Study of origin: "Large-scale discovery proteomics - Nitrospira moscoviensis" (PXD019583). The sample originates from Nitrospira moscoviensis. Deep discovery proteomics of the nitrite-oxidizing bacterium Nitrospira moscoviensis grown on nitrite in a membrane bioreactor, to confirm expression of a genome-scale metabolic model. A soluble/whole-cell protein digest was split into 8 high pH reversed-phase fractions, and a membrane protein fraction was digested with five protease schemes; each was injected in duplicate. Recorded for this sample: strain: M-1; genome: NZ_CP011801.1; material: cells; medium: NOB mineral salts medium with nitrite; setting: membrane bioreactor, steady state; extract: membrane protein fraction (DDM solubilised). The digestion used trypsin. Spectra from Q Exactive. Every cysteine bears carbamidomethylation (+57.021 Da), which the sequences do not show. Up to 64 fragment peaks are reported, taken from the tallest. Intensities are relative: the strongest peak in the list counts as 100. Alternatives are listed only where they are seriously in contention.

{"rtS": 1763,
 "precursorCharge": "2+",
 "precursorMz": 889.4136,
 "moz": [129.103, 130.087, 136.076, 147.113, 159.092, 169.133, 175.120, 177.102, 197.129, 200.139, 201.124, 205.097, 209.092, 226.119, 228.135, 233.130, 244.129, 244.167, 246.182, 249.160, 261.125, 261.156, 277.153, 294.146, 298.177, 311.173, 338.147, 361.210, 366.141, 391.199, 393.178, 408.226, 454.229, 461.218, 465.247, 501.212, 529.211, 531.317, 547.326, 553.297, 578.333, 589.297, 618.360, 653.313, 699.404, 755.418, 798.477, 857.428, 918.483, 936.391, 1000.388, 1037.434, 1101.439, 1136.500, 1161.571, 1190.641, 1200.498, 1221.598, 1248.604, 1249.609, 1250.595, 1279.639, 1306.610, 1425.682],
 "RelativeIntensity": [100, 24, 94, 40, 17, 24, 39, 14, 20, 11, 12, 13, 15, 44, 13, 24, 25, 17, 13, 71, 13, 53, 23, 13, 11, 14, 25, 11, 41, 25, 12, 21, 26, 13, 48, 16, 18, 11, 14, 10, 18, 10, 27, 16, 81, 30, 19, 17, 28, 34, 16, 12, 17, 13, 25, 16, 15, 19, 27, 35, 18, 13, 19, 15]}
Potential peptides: {"(+27.99)-RFEM(+15.99)YNDTVLGFNK": "fairly high"}
PTMs: formylation on the N-terminus and oxidation on M4; Chemical formula: C79H116N20O25S; Calculated mass: 1776.8141 Da; Precursor error: -0.8 ppm; Explained intensity: 37%; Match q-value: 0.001; Order taken from the database: R1-E3, M4-D7
Labelled peaks:
- 129.103: y1-H2O+
- 136.076: immonium Y
- 261.156: y2+
- 465.247: y4+
- 147.113: y1+
- 936.391: b7-CH4SO+
- 244.129: y2-NH3+
- 391.199: y3-NH3+
- 130.087: y1-NH3+
- 408.226: y3+
- 1306.610: b11-CH4SO+
- 578.333: y5+
- 1101.439: b8+
- 1000.388: b7+
- 1200.498: b9+
- 1136.500: b9-CH4SO+
- 461.218: b3+
- 1037.434: b8-CH4SO+